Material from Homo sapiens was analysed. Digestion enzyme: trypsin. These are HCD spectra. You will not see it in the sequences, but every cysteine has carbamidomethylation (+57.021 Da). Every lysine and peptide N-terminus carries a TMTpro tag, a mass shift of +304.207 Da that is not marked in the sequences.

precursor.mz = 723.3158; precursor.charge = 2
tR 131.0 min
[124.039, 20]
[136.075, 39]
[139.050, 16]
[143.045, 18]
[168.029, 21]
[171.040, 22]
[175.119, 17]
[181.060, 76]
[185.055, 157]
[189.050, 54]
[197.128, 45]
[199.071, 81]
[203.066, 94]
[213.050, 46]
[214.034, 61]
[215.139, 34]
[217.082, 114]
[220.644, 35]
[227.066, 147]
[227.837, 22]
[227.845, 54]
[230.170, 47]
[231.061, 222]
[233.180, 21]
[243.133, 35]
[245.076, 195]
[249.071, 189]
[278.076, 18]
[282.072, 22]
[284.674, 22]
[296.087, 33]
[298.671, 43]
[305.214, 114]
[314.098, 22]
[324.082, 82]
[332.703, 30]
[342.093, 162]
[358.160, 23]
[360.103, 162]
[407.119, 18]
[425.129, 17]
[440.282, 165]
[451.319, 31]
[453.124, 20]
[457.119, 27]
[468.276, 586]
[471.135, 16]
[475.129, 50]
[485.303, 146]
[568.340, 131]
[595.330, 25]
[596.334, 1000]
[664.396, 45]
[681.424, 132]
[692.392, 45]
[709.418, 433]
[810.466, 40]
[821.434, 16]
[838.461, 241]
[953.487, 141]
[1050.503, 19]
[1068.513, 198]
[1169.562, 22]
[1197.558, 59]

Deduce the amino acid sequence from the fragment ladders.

Precursor record: m/z 723.3158 | charge 2+ | neutral mass 1444.617 Da.

b-ion ladder, read starting at the N-terminus, from a single proton (1.007):
b1 468.276: +467.269 = Y with the terminal +304.21
b2 596.334: +128.058 = Q
b3 709.418: +113.084 = L/I
b4 838.461: +129.043 = E
b5 953.487: +115.026 = D
b6 1068.513: +115.026 = D
b7 1197.558: +129.045 = E
From the end of the b ladder to the whole peptide (MH+, less water): 230.06 = possibly D + D

Together the steps give YQLEDDE[230.06 Da], with each open stretch written as its mass. Any L could be I.

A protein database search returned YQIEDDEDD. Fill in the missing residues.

230.06: DD, 230.054 by calculation
The whole peptide comes to 1444.617 Da, against 1444.617 measured.

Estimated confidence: 0.99
Labelled peaks:
136.075 → Y immonium
215.139 → internal IE-28
217.082 → internal ED-28
227.066 → internal ED-18
231.061 → y2-18
243.133 → internal IE
245.076 → internal ED
249.071 → y2
305.214 → whole tag
358.160 → internal IED
360.103 → y3-18
440.282 → a1
468.276 → b1
475.129 → y4-18
568.340 → a2
596.334 → b2
681.424 → a3
692.392 → b3-17
709.418 → b3
810.466 → a4
821.434 → b4-17
838.461 → b4
953.487 → b5
1050.503 → b6-18
1068.513 → b6
1169.562 → a7
1197.558 → b7